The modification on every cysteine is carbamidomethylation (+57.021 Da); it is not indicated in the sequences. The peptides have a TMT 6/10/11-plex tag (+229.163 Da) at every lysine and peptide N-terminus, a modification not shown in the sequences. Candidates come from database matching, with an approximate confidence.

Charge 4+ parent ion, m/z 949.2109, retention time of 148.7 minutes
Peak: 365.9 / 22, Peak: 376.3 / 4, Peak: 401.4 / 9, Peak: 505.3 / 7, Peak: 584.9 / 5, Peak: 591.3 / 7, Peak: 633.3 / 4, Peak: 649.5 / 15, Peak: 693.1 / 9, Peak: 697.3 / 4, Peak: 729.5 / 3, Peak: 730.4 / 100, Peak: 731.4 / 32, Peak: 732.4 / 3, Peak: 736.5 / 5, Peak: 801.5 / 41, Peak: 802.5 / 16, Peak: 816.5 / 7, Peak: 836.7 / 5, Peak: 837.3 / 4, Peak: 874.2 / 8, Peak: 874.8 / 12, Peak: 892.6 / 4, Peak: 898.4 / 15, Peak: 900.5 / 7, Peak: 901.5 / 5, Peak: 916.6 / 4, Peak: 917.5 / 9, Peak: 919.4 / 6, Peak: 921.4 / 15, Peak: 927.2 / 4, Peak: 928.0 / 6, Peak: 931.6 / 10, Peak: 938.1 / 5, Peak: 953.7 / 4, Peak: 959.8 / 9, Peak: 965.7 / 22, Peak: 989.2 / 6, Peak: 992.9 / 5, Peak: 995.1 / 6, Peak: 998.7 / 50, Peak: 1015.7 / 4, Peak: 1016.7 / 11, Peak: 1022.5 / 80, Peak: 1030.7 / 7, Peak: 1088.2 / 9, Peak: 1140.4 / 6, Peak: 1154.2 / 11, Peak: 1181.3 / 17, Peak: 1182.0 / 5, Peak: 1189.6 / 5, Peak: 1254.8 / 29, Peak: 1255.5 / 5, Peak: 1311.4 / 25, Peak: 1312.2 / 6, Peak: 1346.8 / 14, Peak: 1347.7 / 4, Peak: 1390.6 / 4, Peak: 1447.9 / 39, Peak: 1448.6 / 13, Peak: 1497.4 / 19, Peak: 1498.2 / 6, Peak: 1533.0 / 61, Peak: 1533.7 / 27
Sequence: HPLFTQSQESSCDQNADWFIASDVAPQEK
Confidence in the match: 0.99
Elemental formula: C160[13C]8H251N41[15N]2O55S | Error: +1.3 ppm | Neutral mass: 3792.814 Da | Stretches of unproven order: H1-Q6, S7-Q8, S22-D23
Ions assigned:
y4: 730.4
b25^2: 1533.0
y5: 801.5
b23^2: 1447.9
y4+i: 731.4
b19^2: 1254.8
b20^2: 1311.4
y4^2: 365.9
b24^2: 1497.4
b18^2: 1181.3
y5+i: 802.5
b9^2: 649.5
b21^2: 1346.8
b10^2: 693.1
y5^2: 401.4
b17^2: 1088.2
b13^2: 874.2
b16^2: 1030.7
b12^2: 816.5
y6: 900.5
y2: 505.3
b15^2: 995.1
b11^2: 736.5
b8^2: 584.9
y6+i: 901.5
b14^2: 938.1
y1: 376.3
y3: 633.3
b6: 953.7

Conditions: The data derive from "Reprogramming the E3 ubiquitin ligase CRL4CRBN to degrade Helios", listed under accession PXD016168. The material is from Homo sapiens. Sample details: run type: fraction series; strain: Jurkat; material: cells; health: T-cell acute lymphoblastic leukemia cell line; time: 4 hours; tmt channels: vehicle (DMSO) x3, ALV1 1 µM, ALV2 1 µM; fraction: 6. Proteins were proteolysed with trypsin. Mass spectrometer Orbitrap Fusion Lumos, fragmentation CID. Fragment tolerance: 0.5 m/z.